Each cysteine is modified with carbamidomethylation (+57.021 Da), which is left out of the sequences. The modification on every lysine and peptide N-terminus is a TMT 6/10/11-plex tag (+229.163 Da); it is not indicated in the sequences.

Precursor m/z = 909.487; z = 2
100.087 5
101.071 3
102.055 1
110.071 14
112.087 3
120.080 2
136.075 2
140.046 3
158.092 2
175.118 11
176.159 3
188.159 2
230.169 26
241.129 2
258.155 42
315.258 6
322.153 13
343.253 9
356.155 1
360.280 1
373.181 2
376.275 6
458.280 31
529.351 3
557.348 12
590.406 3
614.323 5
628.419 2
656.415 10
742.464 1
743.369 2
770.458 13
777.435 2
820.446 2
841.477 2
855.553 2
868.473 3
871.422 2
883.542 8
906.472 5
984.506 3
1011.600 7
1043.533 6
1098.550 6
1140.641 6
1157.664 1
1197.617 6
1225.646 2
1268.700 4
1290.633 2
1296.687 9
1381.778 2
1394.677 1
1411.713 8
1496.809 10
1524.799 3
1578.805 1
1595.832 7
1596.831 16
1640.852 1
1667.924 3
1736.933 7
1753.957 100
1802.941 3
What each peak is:
| m/z | ion |
|---|---|
| 175.118 | y1 |
| 322.153 | y2 |
| 343.253 | b1 |
| 458.280 | b2 |
| 557.348 | b3 |
| 656.415 | b4 |
| 770.458 | b5 |
| 883.542 | b6 |
| 1011.600 | b7 |
| 1140.641 | b8 |
| 1268.700 | b9 |
| 1381.778 | b10 |
| 1496.809 | b11 |
| 158.092 | y1-NH3 |
| 258.155 | y2-CH4SO |
| 373.181 | y3-CH4SO |
| 614.323 | y5-CH4SO |
| 743.369 | y6-CH4SO |
| 871.422 | y7-CH4SO |
| 984.506 | y8-CH4SO |
| 1098.550 | y9-CH4SO |
| 1197.617 | y10-CH4SO |
| 1296.687 | y11-CH4SO |
| 1411.713 | y12-CH4SO |
| 315.258 | a1 |
| 529.351 | a3 |
| 628.419 | a4 |
| 742.464 | a5 |
| 101.071 | immonium Q |
| 102.055 | immonium E |
| 112.087 | immonium R-NH3 |
| 230.169 | intact tag |
Candidate peptides:
1. LDVVNLQEQLDM(ox)R: 99%
Modifications: oxidation on M12 | Explained intensity: 56% | Cleavages seen: 12 of 12 | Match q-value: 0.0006 | From protein: 33 kDa inner dynein arm light chain, axonemal (NEMVEDRAFT_v1g234328, A7RQ98) | Position in protein: 98-110 | Precursor neutral mass: 1816.959 Da | Residues whose order the peaks leave open: none

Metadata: The sample was sourced from Nematostella vectensis. Conditions of this sample: material: decellularized mesoglea (extracellular matrix). Protease used: trypsin. What were the spectra measured on? Q Exactive.